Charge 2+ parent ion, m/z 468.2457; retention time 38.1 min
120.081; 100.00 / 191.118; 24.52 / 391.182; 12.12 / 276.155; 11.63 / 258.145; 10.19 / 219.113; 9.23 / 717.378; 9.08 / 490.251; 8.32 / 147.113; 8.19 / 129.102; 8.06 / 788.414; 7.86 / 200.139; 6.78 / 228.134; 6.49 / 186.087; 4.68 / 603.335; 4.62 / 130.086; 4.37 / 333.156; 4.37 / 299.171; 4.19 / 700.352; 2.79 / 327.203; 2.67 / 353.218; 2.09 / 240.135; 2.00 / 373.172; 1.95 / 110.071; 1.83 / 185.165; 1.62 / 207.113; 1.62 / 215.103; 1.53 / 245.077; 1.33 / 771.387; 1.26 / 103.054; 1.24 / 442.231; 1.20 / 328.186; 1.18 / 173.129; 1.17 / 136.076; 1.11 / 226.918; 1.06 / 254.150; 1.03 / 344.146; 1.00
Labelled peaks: 120.081 immonium F; 129.102 y1-H2O; 130.086 y1-NH3; 147.113 y1; 186.087 internal AN; 191.118 a2; 200.139 internal NL-CO; 215.103 internal VD; 219.113 b2; 228.134 internal NL; 245.077 internal DE; 258.145 y2-H2O; 276.155 y2; 299.171 internal ANL; 327.203 internal NLV; 328.186 internal LVD; 333.156 b3; 344.146 internal VDE; 373.172 y3-H2O; 391.182 y3; 442.231 internal NLVD; 490.251 y4; 603.335 y5; 700.352 y6-NH3; 717.378 y6; 771.387 y7-NH3; 788.414 y7
Shortlist:
1. FANLVDEK [99%]
Modifications: none
Precursor mass error: +0.9 ppm
Share of listed intensity explained: 95%
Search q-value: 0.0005
Protein: Non-muscle myosin II heavy chain (Q8SWQ7)
Protein positions: 883-890
Order not shown by the fragments: none

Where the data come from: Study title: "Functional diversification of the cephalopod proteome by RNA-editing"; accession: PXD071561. Species of origin: Doryteuthis pealeii. The digesting enzyme was trypsin. Acquisition: HCD on Orbitrap Exploris 480.